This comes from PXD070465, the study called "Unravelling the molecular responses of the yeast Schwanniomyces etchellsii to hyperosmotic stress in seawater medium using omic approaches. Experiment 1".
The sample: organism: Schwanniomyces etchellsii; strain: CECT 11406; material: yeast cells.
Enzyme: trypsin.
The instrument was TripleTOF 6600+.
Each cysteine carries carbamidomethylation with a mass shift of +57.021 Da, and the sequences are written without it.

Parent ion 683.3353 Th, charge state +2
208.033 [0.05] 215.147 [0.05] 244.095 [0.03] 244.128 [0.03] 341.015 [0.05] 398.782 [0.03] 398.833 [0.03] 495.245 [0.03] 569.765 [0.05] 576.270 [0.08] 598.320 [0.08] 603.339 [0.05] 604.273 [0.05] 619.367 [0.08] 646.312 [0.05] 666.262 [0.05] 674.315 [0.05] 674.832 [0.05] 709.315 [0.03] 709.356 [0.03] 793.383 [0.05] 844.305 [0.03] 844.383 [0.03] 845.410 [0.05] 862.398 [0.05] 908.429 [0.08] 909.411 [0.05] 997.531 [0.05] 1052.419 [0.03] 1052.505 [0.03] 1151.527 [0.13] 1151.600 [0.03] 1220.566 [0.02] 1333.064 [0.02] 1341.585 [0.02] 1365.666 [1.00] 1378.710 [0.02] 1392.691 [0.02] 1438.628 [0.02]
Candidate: TIDKDFDVQER (confidence 0.90)
Calculated mass: 1364.6572 Da; Share of listed intensity explained: 54%; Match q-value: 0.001; Order not shown by the fragments: T1-I2, D3-K4, D7-R11
Peak identities: 646.312 is y5; 793.383 is y6; 908.429 is y7; 1151.527 is y9; 576.270 is y9^2+; 674.832 is prec-NH3^2+; 1365.666 is prec